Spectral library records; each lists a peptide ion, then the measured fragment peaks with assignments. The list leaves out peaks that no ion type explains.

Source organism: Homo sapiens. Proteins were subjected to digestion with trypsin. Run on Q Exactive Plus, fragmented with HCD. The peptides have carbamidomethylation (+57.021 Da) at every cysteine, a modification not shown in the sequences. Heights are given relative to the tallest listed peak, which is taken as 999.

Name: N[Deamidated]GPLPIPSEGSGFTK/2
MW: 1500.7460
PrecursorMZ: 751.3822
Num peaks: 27
102.055 59 immonium E
120.081 134 immonium F
129.102 165 y1-18
130.087 64 y1-17
147.113 113 y1
155.081 45 int(GP)
183.149 450 int(PL-28)
185.093 33 int(PS)
211.144 140 int(PL)
242.114 56 a3
252.098 120 b3-18
270.108 703 b3
355.198 216 a4
383.194 65 b4
434.242 32 y4-18
452.250 114 y4
455.219 114 y9(2+)
480.246 87 b5
539.281 35 y5
596.303 111 y6
725.346 48 y7
812.372 61 y8
891.417 74 y9-18
909.431 999 y9
1022.519 59 y10
1101.558 42 y11-18
1119.569 568 y11
ID confidence: almost certain

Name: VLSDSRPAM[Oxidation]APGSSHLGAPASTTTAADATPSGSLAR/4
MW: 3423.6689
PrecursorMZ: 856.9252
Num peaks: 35
110.072 87 immonium H
167.082 64 int(PS-18)
173.092 70 int(TA)
175.119 103 y1
185.092 69 int(PS)
185.165 232 a2
213.159 126 b2
223.156 65 int(HL-28)
251.150 93 int(HL)
344.193 97 y7(2+)
503.294 47 y5
590.326 92 y6
687.379 999 y7
746.356 42 b15-18(2+)
755.357 35 b15(2+)
788.425 317 y8
811.897 49 b16(2+)
840.404 74 b17(2+)
841.444 36 y9-18
859.460 223 y9
875.932 241 b18(2+)
956.481 96 y10-18
959.974 130 b20(2+)
974.493 273 y10
994.490 136 b21-18(2+)
1003.497 106 b21(2+)
1028.494 39 y11-17
1044.512 60 b10
1045.000 63 b22-18(2+)
1045.523 312 y11
1054.010 40 b22(2+)
1095.535 52 b23-18(2+)
1116.555 62 y12
1146.048 71 b24-18(2+)
1217.619 42 y13
ID confidence: almost certain